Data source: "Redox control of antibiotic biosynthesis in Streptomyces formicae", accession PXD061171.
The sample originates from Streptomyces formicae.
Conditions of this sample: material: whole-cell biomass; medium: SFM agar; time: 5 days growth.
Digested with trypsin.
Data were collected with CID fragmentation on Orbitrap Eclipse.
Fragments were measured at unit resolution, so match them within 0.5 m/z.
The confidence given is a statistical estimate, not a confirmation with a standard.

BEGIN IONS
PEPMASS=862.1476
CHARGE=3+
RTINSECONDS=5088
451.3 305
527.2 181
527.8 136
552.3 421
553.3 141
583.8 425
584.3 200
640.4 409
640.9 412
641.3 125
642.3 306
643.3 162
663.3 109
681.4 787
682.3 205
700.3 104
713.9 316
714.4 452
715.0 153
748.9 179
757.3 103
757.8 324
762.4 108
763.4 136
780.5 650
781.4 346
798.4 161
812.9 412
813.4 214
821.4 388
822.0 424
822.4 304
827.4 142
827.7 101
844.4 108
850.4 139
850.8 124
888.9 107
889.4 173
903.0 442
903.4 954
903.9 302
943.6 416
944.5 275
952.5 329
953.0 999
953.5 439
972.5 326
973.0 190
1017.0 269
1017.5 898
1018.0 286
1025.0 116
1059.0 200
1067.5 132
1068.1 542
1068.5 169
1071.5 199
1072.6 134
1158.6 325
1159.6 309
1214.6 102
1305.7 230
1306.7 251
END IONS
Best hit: (+304.21)-AEHPGTGVLLFSQYVETK(+304.21) (99%)
Modifications: a TMTpro tag on the N-terminus and a TMTpro tag on K18
Formula: C106[13C]14H188N24[15N]4O34
Intensity explained: 56%
Backbone bonds with an ion: 12 of 17
Protein's organism: Streptomyces formicae
Neutral mass: 2583.421 Da
Residues whose order the peaks leave open: A1-H3, P4-T6, G7-V8
Explained peaks: {"953.0": "b15++", "903.4": "b14++", "1017.5": "b16++", "681.4": "y3", "780.5": "y4", "714.4": "b11++", "583.8": "b9++", "552.3": "y2", "943.6": "y5", "640.4": "b10++", "821.4": "b13++", "781.4": "y4 13C", "972.5": "y15++", "1158.6": "y7", "642.3": "b3", "451.3": "y1", "944.5": "y5 13C", "1305.7": "y8", "682.3": "y3 13C", "1071.5": "y6", "527.2": "b8++", "643.3": "b3 13C", "553.3": "y2 13C", "763.4": "y4-NH3", "1072.6": "y6 13C", "1067.5": "b17++", "663.3": "y3-H2O", "844.4": "y12++", "757.3": "b12++ or y10-H2O++"}